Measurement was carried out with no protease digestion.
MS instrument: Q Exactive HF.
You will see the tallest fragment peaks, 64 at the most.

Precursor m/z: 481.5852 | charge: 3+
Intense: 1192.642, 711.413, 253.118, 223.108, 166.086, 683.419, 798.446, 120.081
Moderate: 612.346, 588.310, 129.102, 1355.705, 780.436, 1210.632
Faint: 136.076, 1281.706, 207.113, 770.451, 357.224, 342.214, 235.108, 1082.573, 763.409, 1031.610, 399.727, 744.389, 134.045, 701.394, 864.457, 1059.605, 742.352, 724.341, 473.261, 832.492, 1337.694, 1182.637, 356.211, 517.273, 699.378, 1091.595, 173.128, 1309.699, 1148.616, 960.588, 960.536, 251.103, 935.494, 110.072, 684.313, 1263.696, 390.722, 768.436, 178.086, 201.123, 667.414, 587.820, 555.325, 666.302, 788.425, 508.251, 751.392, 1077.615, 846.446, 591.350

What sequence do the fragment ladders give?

The precursor is at m/z 481.5852, its charge is 3+, and its neutral mass is 1441.734 Da.

y series from the C-terminal end, starting value H2O + H+ (19.018):
y1 134.045: +115.027 = D
y(n) 517.273: +383.228 = an unassigned stretch
y(n) 588.310: +71.037 = A
y(n) 701.394: +113.084 = L/I
y(n) 788.425: +87.031 = S
y(n) 935.494: +147.069 = F
y(n) 1091.595: +156.101 = R
y(n) 1192.642: +101.047 = T
y(n) 1355.705: +163.063 = Y
Difference between MH+ and the last y ion: 87.04 = S

b-ion series, N-terminus onward, starting at 1.007 (a proton):
b2 251.103: +250.096 = a gap (could be C + F, or S + Y, in either order)
b4 508.251: +257.148 = a gap (could be E + K, or R + T, in either order)
b6 742.352: +234.101 = a gap (could be A + Y, or F + S, or H + P, in either order)
b(n) 1082.573: +340.221 = an unassigned stretch
b(n) 1210.632: +128.059 = Q
b(n) 1309.699: +99.067 = V
Spacing between the final b ion and MH+ minus water: 115.03 = D

Across the two ladders, b 1082.573 to the complement of y 517.273: 156.10 = R

Peptide matched to the spectrum: SYTRFSLARQVD, computed mass 1441.731 Da. Note that the steps do not separate L from I.

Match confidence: firm, 99%
Peak annotations: y_1 (134.045) | y_4 (517.273) | y_5 (588.310) | y_6 (701.394) | y_7 (788.425) | y_8 (935.494) | y_9 (1091.595) | y_10 (1192.642) | y_11 (1355.705) | b_2 (251.103) | b_4 (508.251) | b_6 (742.352) | b_9 (1082.573) | b_10 (1210.632) | b_11 (1309.699) | y_10-H2O^2 (587.820) | y_11-H2O (1337.694) | b_6-H2O (724.341) | a_2 (223.108) | a_10 (1182.637) | a_11 (1281.706) | imm(F) (120.081) | imm(Y) (136.076)